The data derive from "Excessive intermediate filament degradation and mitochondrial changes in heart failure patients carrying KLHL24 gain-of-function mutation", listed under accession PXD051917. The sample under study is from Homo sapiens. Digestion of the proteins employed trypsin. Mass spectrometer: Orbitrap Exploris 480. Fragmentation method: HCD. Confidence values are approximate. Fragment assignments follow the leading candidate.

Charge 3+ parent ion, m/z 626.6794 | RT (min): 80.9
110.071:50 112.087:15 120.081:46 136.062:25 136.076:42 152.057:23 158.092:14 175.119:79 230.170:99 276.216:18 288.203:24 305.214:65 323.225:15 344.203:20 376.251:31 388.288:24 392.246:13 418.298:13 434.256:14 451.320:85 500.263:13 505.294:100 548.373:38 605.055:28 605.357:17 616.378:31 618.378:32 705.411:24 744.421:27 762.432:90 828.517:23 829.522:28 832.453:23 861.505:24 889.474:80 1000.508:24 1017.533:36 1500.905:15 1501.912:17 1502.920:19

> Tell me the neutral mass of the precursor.
The value is 1877.016 Da, the product of (m/z − 1.00728) and 3.

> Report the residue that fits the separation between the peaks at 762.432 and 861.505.
A residue mass of 99.068, that of valine (V), matches the observed gap of 99.073.

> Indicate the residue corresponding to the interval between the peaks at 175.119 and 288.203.
Peak-to-peak difference 113.084; matches leucine or isoleucine (L/I), residue mass 113.084.

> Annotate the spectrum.
112.087 imm R-NH3
158.092 y1-NH3
175.119 y1
288.203 y2
305.214 whole tag
376.251 b1
500.263 y9-H2O^2
505.294 b2
616.378 y5
618.378 b3
705.411 b4
744.421 b5-H2O
762.432 b5
832.453 y7
861.505 b6
889.474 y8
1000.508 y9-NH3
1017.533 y9

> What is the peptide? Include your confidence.
1. (tmtpro)-AEISGVQGSETQVLR | secure, 99%

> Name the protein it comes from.
EH domain-binding protein 1-like protein 1 (EHBP1L1, Q8N3D4), residues 919 to 933.

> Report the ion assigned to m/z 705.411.
The ion b4 accounts for m/z 705.411: the first 4 residues (AEIS), charge 1+.

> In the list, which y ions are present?
y1, y2, y5, y7, y8 and y9.

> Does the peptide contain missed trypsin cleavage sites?
No missed sites.